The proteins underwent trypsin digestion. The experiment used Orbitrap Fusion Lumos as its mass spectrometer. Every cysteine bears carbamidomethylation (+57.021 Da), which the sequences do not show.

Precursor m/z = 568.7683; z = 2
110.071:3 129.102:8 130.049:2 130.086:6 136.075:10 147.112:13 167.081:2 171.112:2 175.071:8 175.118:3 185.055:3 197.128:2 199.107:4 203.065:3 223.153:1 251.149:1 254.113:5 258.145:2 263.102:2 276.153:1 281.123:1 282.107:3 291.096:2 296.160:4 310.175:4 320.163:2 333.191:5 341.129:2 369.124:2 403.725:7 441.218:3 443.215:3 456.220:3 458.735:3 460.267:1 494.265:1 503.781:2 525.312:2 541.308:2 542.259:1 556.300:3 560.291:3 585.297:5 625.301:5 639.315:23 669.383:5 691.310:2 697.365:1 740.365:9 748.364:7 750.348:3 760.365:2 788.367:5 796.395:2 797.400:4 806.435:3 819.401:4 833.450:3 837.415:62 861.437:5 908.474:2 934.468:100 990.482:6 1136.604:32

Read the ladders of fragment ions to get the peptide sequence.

Converting the precursor at m/z 568.7683 (2+) to neutral mass gives 1135.522 Da.

y-ion ladder, read starting at the C-terminus, from H2O plus a proton (19.018):
y1 147.112: +128.094 = K
y2 310.175: +163.063 = Y
y3 441.218: +131.043 = M
y4 542.259: +101.041 = T
y5 639.315: +97.056 = P
y6 740.365: +101.050 = T
y7 837.415: +97.050 = P
y8 934.468: +97.053 = P
How far from the last y ion to MH+? 202.06 = perhaps A + M, or D + S (order unknown)

So far the sequence reads <gap 202.06>PPTPTMYK, with masses in place of the unread parts.

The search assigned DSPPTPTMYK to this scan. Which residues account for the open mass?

202.06 = DS (calculated 202.059)
The peptide's calculated mass is 1135.522 Da.

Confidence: 99%
Marked peaks: 129.102: y1-H2O+, 130.086: y1-NH3+, 136.075: imm. Y, 147.112: y1+, 171.112: internal-PT-CO, 175.071: a2+, 185.055: b2-H2O+, 199.107: internal-PT, 203.065: b2+, 282.107: b3-H2O+, 296.160: internal-PPT, 310.175: y2+, 320.163: y5++, 441.218: y3+, 458.735: y8-H2O++, 542.259: y4+, 625.301: internal-PPTPTM, 639.315: y5+, 691.310: internal-PTPTMY, 740.365: y6+, 819.401: y7-H2O+, 837.415: y7+, 934.468: y8+